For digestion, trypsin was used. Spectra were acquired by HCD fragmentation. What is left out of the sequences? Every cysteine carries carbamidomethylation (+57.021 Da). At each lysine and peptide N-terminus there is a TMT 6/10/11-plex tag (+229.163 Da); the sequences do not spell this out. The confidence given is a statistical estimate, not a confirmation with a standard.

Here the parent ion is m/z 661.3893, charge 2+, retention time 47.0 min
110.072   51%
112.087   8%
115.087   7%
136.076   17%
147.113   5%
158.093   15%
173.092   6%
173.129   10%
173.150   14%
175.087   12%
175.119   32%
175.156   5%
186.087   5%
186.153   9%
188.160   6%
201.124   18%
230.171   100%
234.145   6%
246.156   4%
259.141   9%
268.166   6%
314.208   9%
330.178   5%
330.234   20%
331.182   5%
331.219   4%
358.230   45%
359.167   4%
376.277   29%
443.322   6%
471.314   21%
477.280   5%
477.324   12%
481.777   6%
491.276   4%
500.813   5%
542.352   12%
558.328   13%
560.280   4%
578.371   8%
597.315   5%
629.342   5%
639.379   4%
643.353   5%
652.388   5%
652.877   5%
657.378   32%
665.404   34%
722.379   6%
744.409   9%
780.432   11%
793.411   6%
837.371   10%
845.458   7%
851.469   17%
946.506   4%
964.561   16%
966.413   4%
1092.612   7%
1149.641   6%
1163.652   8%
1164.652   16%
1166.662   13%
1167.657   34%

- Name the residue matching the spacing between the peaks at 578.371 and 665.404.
  Observed 87.033, residue mass 87.032, matched to serine (S).

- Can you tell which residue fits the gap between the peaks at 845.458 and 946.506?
  The peaks are 101.048 apart, matching threonine (T) with residue mass 101.048.

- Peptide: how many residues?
  It contains 8 residues.

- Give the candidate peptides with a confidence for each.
  1) QLADSTTK (0.99)

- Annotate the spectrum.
  * 230.171 = tag ion
* 330.234 = a1
* 358.230 = b1
* 376.277 = y1
* 443.322 = a2
* 471.314 = b2
* 477.324 = y2
* 542.352 = b3
* 578.371 = y3
* 652.388 = precursor-H2O²⁺
* 652.877 = precursor-NH3²⁺
* 657.378 = b4
* 665.404 = y4
* 744.409 = b5
* 780.432 = y5
* 845.458 = b6
* 851.469 = y6
* 946.506 = b7
* 964.561 = y7

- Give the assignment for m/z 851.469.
  m/z 851.469 represents y6, namely the last 6 residues (ADSTTK), charge 1+.